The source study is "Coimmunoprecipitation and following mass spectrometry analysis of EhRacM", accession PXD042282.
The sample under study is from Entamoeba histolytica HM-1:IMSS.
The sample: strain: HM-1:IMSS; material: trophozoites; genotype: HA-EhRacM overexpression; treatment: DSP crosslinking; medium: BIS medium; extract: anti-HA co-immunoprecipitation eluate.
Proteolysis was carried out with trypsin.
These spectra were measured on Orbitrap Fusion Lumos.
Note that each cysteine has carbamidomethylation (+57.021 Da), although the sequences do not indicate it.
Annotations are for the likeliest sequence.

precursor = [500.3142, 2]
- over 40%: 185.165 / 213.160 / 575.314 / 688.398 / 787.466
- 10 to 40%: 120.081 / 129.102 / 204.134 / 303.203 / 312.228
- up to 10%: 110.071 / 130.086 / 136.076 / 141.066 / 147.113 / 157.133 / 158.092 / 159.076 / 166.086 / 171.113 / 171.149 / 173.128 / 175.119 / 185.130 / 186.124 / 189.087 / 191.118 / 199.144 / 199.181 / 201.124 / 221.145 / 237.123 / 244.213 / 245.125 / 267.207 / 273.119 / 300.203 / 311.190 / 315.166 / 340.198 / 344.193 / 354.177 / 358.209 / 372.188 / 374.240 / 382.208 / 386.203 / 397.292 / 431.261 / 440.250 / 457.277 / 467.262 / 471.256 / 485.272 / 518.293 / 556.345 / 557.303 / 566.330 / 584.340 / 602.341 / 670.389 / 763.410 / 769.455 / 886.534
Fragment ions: 129.102 y1-H2O, 130.086 y1-NH3, 147.113 y1, 171.113 int LG, 171.149 int VV-CO, 185.165 a2, 186.124 y2-H2O, 199.144 int VV, 204.134 y2, 213.160 b2, 273.119 int GSGA, 303.203 y3, 312.228 b3, 315.166 int LGSG, 374.240 y4, 431.261 y5, 518.293 y6, 557.303 y7-H2O, 575.314 y7, 670.389 y8-H2O, 688.398 y8, 769.455 y9-H2O, 787.466 y9, 886.534 y10
Peptide candidates:
  IVVLGSGAVGK [0.99]
PTMs: none
Elemental formula: C45H82N12O13
Calculated mass: 998.6124 Da
Matched intensity: 77%
Cleavages seen: 10 of 10
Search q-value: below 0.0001